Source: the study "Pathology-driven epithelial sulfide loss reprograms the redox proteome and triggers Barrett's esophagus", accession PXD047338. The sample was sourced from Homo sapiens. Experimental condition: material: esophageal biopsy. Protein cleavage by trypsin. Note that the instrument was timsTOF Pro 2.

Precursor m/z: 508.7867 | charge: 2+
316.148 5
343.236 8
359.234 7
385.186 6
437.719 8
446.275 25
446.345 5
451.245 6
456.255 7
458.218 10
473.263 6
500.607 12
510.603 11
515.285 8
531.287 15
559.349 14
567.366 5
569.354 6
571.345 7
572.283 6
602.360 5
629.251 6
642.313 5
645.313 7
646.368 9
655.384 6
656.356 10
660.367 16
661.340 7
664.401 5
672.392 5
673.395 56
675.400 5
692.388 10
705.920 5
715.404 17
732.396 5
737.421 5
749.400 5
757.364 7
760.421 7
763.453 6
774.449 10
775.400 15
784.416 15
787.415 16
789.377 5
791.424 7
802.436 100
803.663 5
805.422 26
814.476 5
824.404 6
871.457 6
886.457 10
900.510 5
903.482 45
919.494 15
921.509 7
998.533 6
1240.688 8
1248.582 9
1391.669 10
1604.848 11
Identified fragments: 359.234 -> y3+ | 446.275 -> y4+ | 458.218 -> b4+ | 559.349 -> y5+ | 655.384 -> y6-H2O+ | 656.356 -> y6-NH3+ | 673.395 -> y6+ | 784.416 -> y7-H2O+ | 802.436 -> y7+ | 886.457 -> y8-NH3+ | 903.482 -> y8+
Interpretation: LTENLSALR (prob. 99%)
Modified residues: none
Mass error: -7.2 ppm
From protein: Protein bicaudal D homolog 2 (BICD2, Q8TD16)
Protein's organism: Homo sapiens
Measured neutral mass: 1015.559 Da